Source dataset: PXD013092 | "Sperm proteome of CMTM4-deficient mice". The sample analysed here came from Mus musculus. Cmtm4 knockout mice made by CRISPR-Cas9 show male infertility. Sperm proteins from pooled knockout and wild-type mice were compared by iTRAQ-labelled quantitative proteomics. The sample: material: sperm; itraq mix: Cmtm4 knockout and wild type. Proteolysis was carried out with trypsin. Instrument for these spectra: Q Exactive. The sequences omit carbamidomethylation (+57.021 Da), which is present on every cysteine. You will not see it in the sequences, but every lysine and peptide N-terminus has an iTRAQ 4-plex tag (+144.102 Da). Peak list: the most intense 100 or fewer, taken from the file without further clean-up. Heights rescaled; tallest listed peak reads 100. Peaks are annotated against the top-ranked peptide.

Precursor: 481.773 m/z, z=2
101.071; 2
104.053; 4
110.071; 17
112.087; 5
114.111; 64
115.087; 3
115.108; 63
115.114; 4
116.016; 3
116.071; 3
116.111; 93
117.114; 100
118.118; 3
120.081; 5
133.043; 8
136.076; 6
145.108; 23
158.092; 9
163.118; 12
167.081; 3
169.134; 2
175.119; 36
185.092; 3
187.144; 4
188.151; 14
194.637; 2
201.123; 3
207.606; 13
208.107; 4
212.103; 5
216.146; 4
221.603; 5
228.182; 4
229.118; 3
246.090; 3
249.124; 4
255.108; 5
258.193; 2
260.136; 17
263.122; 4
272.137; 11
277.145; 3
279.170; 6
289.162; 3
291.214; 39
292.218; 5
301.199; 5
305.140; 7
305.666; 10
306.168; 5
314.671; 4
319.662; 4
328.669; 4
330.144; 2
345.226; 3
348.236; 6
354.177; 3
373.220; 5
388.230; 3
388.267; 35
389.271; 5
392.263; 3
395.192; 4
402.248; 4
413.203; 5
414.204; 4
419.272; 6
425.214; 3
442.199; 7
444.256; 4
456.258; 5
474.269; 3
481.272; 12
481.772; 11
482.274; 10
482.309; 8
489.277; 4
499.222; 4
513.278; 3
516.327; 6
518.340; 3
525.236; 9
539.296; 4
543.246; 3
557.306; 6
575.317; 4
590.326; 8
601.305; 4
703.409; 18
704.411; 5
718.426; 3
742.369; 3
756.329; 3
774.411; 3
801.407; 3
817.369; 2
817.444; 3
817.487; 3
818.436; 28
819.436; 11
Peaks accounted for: 112.09 [Imm-R-NH3], 114.11 [reporter ion], 115.11 [reporter ion], 115.11 [reporter ion], 116.11 [reporter ion], 117.11 [reporter ion], 118.12 [reporter ion isotope], 145.11 [intact tag], 158.09 [y1-NH3], 175.12 [y1], 260.14 [b1], 272.14 [y2-NH3], 289.16 [y2], 345.23 [a2], 373.22 [b2], 388.23 [y3], 456.26 [b3-H2O], 474.27 [b3], 481.77 [p(2+)], 482.27 [p(2+) isotope], 489.28 [y4], 557.31 [b4-H2O], 575.32 [b4], 590.33 [y5], 703.41 [y6], 704.41 [y6 isotope]
Shortlist:
#1 DLTTVNR (0.99)
Mods: only the fixed ones
Chemical formula: C37[13C]3H71N12[15N]O14
Monoisotopic mass: 961.5314 Da
Bonds covered: 6 of 6
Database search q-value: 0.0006
Taxon: Mus musculus
Precursor neutral mass: 961.531 Da